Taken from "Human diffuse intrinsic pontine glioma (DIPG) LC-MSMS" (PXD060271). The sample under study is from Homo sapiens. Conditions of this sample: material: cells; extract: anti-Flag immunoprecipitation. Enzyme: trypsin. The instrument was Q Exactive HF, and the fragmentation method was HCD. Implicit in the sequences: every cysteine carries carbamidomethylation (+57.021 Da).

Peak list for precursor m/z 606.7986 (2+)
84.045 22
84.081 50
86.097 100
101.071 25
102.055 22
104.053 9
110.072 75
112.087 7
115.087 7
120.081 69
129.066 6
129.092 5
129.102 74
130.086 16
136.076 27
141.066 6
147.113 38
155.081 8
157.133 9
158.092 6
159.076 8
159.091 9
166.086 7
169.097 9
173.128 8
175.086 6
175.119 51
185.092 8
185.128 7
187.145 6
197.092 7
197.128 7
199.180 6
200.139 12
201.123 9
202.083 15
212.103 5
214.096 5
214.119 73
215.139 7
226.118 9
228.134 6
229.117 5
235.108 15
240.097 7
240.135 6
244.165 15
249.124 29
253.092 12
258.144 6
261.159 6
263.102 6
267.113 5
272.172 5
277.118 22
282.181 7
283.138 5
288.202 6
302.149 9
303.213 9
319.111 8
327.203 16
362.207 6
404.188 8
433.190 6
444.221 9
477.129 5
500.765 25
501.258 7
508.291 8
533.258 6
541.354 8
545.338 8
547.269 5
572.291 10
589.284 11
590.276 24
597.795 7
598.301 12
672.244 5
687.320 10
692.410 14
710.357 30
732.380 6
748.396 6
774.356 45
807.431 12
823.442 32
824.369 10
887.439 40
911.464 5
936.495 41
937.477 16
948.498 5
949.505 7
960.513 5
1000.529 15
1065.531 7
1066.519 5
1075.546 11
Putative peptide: FEEDFIEKR
Conf.: confident
Formula: C55H81N13O18 | Calculated mass: 1211.5823 Da | Error: +0.3 ppm | Cleavages seen: 7 of 8 | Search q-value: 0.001 | Protein match: Sorting nexin-33 (SNX33, Q8WV41) | Location: 298-306 | Measured neutral mass: 1211.583 Da | Order taken from the database: I6-E7
Annotation:
| m/z | ion |
|---|---|
| 175.119 | y1 |
| 303.213 | y2 |
| 545.338 | y4 |
| 692.410 | y5 |
| 807.431 | y6 |
| 936.495 | y7 |
| 1065.531 | y8 |
| 533.258 | y8^2 |
| 277.118 | b2 |
| 158.092 | y1-17 |
| 249.124 | a2 |
| 597.795 | precursor-18^2 |
| 84.045 | Imm-E-18 |
| 84.081 | Imm-K-17 |
| 86.097 | Imm-L/I |
| 102.055 | Imm-E |
| 112.087 | Imm-R-17 |
| 120.081 | Imm-F |